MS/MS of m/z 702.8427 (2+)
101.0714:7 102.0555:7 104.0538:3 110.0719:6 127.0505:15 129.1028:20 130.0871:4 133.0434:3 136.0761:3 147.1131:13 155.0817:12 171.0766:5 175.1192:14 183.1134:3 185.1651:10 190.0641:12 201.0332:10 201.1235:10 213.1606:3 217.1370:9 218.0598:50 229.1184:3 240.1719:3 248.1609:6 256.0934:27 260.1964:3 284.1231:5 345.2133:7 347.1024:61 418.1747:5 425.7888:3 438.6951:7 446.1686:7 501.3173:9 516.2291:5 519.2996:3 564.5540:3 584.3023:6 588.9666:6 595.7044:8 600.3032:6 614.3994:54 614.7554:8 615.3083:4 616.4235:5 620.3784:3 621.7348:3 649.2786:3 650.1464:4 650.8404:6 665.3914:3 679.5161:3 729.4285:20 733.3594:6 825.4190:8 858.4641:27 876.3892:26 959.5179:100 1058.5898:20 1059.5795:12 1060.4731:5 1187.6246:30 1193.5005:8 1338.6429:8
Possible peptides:
1) GC(cam)EVTEDIRPTK, probability 0.99
Mods: carbamidomethylation on C2
Elemental formula: C57H97N17O22S
Matched intensity: 62%
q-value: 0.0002
From protein: Glycerol-3-phosphate dehydrogenase (Tb11.02.5280, Q384S7)
Protein positions: 359-370
Organism: Trypanosoma brucei
Observed mass: 1403.671 Da
Fragment annotation:
| m/z | ion |
|---|---|
| 102.0555 | imm(E) |
| 129.1028 | y1-H2O |
| 130.0871 | y1-NH3 |
| 133.0434 | imm(C(cam)) |
| 147.1131 | y1 |
| 183.1134 | VT-H2O internal |
| 190.0641 | a2 |
| 201.1235 | VT internal |
| 218.0598 | b2 |
| 229.1184 | EV internal |
| 248.1609 | y2 |
| 345.2133 | y3 |
| 347.1024 | b3 |
| 418.1747 | a4 |
| 446.1686 | b4 |
| 501.3173 | y4 |
| 614.3994 | y5 |
| 729.4285 | y6 |
| 858.4641 | y7 |
| 959.5179 | y8 |
| 1058.5898 | y9 |
| 1060.4731 | b9 |
| 1187.6246 | y10 |

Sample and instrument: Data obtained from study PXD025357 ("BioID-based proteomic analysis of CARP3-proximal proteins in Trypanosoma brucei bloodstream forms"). Derived from Trypanosoma brucei. The sample: material: cells; time: bloodstream form. Protease used: trypsin. Data were collected on Q Exactive. Charge deconvolution was applied to those fragments whose charge was readable.